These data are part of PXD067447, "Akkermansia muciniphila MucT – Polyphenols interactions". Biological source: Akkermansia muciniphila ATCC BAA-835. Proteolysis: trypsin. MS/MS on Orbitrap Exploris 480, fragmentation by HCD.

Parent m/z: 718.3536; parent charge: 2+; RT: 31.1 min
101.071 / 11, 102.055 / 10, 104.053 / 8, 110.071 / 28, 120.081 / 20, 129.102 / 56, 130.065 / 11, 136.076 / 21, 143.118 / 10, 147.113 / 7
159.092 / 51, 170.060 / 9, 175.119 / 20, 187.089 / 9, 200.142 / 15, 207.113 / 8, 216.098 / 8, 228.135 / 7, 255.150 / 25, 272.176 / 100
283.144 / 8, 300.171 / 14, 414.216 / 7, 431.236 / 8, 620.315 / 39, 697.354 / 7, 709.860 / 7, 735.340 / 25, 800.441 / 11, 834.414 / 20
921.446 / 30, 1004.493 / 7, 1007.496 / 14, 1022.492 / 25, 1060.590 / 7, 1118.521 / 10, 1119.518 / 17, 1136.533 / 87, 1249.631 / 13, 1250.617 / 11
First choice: WINTSVDGWTTR, 99%
PTMs: none | Chemical formula: C64H94N18O20 | Theoretical neutral mass: 1434.6892 Da | Error: +2.4 ppm | Explained intensity: 60% | Bonds covered: 8 of 11 | From protein: Outer membrane autotransporter barrel domain protein (Amuc_1283, B2URM3) | Protein's organism: Akkermansia muciniphila | Neutral mass: 1434.693 Da
Peak labels:
m/z 175.119: y1 +R
m/z 620.315: y5
m/z 735.340: y6 +D
m/z 834.414: y7 +V
m/z 921.446: y8 +S
m/z 1022.492: y9 +T
m/z 1136.533: y10 +N
m/z 1249.631: y11 +I
m/z 300.171: b2 +WI
m/z 414.216: b3 +N
m/z 1004.493: y9-H2O
m/z 1118.521: y10-H2O
m/z 1119.518: y10-NH3
m/z 272.176: a2
m/z 216.098: internal NT
m/z 228.135: internal IN
m/z 159.092: immonium W